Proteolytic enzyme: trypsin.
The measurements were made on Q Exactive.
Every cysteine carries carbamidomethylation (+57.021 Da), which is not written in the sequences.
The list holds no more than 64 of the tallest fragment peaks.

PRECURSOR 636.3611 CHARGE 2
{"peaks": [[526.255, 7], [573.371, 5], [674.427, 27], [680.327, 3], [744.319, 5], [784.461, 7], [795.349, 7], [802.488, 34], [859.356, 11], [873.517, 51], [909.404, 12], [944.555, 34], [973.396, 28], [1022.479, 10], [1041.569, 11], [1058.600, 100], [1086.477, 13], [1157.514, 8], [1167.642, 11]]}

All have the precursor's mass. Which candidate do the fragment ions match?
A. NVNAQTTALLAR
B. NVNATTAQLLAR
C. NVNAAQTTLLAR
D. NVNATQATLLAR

NVNAAQTTLLAR, choice C.

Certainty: 99%
Identified fragments:
mz,ion
573.371,y5+
674.427,y6+
784.461,y7-H2O+
802.488,y7+
873.517,y8+
944.555,y9+
1041.569,y10-NH3+
1058.600,y10+